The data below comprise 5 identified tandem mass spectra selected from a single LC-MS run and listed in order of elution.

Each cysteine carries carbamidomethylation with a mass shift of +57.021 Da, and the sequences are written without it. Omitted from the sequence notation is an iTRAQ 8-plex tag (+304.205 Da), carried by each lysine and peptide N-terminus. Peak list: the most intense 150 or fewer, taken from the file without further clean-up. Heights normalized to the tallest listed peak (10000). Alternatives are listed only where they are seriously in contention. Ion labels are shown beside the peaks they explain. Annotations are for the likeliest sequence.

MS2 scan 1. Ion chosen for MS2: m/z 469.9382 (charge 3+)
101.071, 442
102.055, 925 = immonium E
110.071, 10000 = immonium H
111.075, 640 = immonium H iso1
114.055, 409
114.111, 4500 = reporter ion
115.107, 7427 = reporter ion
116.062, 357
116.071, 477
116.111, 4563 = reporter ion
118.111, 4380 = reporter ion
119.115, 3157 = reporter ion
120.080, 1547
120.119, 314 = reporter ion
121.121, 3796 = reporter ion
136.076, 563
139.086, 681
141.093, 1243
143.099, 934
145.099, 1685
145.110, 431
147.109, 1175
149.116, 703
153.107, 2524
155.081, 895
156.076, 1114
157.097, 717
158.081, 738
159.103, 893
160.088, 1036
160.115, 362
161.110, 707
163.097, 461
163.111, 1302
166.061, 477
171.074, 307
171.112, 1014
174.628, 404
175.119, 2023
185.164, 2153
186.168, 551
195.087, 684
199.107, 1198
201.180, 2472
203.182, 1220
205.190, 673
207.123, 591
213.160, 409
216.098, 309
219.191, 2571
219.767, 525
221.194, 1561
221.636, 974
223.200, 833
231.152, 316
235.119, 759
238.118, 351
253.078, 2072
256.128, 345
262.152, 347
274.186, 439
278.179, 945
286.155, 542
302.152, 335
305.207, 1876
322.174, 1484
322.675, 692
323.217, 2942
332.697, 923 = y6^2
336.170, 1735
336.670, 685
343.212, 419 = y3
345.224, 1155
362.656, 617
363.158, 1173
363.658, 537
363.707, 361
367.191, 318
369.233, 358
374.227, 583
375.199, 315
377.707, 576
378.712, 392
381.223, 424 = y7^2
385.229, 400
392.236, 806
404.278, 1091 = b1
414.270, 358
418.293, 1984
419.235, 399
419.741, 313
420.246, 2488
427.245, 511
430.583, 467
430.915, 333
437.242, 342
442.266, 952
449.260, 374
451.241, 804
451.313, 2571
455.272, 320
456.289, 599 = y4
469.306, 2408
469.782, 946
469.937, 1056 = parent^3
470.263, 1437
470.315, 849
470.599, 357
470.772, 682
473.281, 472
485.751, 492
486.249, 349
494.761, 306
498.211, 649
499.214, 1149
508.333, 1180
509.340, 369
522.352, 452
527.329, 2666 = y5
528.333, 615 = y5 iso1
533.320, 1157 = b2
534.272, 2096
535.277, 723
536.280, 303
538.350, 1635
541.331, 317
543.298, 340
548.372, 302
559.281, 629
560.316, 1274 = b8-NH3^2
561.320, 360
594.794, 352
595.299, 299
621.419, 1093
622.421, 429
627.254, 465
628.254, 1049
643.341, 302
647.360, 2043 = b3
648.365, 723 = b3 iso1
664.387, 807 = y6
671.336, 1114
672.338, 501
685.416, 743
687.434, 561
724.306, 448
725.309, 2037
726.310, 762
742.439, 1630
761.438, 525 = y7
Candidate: VENPHAIARP (high)
Mass error: -0.7 ppm | Intensity explained: 33%

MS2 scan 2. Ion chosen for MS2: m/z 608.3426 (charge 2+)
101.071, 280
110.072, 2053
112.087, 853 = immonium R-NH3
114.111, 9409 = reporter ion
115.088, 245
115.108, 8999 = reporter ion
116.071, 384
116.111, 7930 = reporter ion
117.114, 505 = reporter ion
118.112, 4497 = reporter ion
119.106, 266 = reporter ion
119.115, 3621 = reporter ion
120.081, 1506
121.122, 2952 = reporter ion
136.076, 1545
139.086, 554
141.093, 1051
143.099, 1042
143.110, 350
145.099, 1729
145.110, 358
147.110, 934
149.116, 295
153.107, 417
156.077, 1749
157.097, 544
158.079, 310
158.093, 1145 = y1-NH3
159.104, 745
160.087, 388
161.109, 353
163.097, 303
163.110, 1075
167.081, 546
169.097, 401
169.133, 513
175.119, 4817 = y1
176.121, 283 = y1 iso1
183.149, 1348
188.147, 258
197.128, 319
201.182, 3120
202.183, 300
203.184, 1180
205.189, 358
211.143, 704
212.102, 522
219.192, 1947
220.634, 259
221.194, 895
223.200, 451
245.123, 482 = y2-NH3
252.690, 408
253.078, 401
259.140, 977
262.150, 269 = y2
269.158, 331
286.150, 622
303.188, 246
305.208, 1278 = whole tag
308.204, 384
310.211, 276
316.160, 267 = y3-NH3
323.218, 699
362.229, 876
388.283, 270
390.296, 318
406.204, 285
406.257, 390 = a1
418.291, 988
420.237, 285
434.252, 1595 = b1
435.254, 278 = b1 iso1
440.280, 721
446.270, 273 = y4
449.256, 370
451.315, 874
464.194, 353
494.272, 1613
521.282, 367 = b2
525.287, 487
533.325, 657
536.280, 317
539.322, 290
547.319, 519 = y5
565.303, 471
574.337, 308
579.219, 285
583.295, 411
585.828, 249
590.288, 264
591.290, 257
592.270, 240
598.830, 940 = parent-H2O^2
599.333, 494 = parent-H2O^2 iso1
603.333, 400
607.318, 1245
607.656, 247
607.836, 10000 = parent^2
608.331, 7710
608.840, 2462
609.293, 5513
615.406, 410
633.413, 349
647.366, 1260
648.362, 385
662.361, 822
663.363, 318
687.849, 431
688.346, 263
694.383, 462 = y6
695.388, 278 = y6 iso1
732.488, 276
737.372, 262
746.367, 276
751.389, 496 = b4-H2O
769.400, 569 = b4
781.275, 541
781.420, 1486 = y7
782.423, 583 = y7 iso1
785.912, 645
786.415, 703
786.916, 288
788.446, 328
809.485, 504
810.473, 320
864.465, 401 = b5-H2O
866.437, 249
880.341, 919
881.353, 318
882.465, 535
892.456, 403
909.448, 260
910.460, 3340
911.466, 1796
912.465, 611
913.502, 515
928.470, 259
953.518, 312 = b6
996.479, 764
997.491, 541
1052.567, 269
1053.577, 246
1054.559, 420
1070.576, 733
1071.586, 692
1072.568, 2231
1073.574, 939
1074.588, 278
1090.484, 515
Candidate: ESFTLASR at M+1 (very high)
Intensity explained: 43%

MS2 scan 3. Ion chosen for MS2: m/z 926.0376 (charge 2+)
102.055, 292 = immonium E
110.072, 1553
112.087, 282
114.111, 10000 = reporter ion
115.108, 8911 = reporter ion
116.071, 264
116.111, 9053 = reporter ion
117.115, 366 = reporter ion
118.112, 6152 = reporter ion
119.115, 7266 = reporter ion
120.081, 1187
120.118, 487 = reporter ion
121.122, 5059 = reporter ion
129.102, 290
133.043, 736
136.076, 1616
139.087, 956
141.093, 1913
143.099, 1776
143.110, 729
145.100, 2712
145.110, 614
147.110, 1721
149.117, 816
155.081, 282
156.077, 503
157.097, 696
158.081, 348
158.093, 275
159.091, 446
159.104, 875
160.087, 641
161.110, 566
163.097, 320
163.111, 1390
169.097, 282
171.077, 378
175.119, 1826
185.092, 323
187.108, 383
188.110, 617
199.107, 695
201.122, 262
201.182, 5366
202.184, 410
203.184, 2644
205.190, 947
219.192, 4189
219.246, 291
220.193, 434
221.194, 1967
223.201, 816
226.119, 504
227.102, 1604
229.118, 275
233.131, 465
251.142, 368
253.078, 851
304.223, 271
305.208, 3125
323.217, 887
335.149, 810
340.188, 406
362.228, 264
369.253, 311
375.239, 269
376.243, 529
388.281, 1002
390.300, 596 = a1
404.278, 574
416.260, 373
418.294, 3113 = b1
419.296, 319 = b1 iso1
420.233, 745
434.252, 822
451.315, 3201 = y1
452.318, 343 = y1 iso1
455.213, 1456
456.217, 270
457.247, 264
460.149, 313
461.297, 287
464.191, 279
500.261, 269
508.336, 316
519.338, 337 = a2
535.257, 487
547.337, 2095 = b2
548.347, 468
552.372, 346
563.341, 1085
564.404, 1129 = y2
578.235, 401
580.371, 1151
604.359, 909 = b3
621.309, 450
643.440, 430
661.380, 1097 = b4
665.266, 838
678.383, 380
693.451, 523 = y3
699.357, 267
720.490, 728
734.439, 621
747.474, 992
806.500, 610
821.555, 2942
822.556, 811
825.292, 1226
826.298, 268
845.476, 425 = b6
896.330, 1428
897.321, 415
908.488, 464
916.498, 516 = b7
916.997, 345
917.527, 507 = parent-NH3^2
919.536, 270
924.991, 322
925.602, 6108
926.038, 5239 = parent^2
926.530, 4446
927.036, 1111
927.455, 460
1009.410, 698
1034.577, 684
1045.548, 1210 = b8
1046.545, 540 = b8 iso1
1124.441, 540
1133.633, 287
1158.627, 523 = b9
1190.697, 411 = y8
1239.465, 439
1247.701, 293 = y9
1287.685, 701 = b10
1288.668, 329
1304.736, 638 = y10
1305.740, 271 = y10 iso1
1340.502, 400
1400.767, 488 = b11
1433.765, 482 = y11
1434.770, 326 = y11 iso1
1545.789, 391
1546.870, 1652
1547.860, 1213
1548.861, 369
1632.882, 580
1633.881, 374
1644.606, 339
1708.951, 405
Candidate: LEGGPSAEIELK (very high)
Mass error: -0.2 ppm | Intensity explained: 42%

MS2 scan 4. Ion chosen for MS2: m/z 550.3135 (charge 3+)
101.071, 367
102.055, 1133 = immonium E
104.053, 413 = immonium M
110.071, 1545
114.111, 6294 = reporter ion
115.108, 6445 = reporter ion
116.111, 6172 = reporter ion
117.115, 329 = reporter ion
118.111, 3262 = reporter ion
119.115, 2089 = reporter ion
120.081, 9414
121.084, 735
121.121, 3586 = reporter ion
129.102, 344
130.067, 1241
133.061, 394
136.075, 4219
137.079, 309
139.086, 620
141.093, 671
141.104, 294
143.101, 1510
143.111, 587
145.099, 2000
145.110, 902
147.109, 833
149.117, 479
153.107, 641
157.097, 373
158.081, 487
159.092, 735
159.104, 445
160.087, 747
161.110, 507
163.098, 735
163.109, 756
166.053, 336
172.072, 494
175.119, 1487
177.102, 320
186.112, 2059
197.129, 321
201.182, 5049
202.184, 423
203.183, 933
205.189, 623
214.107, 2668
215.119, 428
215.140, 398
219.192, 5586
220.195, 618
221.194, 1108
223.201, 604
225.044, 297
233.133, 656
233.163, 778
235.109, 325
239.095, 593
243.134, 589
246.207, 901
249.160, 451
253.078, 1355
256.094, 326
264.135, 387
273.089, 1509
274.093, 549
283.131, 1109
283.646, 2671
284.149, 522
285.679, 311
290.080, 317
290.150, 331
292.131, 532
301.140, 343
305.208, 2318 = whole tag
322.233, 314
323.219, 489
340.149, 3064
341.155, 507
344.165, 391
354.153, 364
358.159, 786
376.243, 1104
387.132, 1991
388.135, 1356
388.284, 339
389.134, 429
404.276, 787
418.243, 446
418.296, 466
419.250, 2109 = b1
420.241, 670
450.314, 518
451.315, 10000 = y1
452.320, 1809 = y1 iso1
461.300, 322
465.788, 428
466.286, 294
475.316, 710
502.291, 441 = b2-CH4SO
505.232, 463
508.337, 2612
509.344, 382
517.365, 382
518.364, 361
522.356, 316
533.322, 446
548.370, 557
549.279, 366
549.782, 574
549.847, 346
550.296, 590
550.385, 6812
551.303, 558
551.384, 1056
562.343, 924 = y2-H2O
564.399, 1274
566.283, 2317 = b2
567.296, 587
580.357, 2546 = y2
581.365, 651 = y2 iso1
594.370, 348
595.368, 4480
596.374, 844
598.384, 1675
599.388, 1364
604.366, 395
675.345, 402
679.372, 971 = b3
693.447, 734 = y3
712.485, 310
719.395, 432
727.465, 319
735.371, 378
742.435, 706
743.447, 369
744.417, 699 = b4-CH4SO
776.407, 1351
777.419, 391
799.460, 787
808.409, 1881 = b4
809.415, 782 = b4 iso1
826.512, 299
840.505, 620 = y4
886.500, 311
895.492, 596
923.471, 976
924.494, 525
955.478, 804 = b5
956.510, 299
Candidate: NM(+15.99)LEFLEK at M+1 (very high)
Intensity explained: 33%

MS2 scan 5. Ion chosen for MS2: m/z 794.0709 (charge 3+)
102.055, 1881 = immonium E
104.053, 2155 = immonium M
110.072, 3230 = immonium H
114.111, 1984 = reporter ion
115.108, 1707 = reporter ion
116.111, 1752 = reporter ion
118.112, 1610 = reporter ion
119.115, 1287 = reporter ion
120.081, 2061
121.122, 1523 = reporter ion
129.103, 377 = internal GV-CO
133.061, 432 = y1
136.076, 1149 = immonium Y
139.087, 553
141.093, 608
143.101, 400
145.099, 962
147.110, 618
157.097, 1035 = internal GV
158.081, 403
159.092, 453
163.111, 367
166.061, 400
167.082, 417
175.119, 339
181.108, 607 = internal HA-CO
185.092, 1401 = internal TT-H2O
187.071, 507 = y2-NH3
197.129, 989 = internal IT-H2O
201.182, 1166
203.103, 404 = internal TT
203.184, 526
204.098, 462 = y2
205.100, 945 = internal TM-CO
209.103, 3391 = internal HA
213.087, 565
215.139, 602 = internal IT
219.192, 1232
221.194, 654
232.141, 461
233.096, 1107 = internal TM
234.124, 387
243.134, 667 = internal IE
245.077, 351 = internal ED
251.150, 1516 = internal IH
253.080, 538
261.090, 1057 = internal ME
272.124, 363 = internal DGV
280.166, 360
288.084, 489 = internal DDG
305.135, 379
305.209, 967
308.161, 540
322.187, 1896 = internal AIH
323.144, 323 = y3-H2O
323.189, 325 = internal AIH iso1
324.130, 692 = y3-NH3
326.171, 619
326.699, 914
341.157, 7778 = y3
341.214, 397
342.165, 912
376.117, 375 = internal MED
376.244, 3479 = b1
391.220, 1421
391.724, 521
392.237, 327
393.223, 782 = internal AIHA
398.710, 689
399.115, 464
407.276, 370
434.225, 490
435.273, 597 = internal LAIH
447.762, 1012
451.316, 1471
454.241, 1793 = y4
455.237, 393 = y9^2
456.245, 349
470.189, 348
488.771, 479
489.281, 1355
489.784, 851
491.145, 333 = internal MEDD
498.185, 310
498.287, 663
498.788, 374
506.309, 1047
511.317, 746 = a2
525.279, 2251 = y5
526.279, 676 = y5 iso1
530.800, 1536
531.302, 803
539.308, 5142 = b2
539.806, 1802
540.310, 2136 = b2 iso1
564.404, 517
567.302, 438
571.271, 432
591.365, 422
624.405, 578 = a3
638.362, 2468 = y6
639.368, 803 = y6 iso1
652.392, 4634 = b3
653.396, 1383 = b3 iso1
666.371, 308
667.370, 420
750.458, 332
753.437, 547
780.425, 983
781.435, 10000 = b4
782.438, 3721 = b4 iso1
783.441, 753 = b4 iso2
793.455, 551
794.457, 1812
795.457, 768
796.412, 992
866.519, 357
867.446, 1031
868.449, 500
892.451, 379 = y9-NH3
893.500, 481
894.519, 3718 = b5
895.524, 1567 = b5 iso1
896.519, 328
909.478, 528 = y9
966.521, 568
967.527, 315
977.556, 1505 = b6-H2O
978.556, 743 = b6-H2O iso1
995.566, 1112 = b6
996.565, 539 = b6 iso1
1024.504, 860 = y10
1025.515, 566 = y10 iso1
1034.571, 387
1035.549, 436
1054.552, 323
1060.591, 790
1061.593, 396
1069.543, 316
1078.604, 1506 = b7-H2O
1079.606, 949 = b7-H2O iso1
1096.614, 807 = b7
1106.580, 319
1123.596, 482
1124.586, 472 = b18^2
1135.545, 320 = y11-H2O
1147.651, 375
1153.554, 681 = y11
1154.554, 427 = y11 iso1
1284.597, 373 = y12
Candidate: AYIEITTMEDDGVLAIHAN (very high)
Mass error: -1.1 ppm | Intensity explained: 68%

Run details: The sample was prepared from Penaeus vannamei. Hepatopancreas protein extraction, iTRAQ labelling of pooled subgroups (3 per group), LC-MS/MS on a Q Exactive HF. Sample conditions: material: hepatopancreas; treatment: white spot syndrome virus infection; time: 12 h post infection. Cleavage enzyme: trypsin. Mass spectrometer used: Q Exactive HF.